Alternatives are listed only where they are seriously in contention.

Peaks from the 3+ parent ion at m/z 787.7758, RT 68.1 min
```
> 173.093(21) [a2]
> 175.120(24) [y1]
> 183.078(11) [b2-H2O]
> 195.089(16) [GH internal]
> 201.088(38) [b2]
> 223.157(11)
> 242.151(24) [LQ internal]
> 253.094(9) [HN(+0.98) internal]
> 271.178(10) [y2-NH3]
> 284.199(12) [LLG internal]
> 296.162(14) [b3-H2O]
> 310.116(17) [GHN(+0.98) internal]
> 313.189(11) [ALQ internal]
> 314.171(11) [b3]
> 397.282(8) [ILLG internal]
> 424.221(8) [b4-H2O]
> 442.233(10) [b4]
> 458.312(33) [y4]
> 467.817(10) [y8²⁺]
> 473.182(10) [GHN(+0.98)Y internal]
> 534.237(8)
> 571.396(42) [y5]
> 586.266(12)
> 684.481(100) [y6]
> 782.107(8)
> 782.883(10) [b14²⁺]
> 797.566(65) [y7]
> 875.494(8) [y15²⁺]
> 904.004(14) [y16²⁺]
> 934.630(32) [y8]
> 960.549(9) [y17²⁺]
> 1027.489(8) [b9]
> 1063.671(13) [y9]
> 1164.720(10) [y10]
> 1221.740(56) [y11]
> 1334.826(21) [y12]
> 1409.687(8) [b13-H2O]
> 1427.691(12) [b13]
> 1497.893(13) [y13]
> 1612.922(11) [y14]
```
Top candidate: EALQLGHN(+0.98)YIGTEHILLGLIR
Confidence: almost certain, 98%
Modified residues: deamidation on N8 | Calculated mass: 2360.2852 Da | Mass error: +8.6 ppm | Explained intensity: 95% | Protein match: ATP-dependent Clp protease ATP-binding subunit ClpC1 (clpC1, A0R574) | Protein positions: 94-114

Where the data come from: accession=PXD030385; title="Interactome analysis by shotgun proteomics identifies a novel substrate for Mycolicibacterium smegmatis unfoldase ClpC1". The sample analysed here came from Mycolicibacterium smegmatis MC2 155. Experimental condition: strain: MC2155; treatment: anti-FLAG co-immunoprecipitation. Proteolysis was carried out with trypsin. The mass spectrometer used for acquisition was Q Exactive.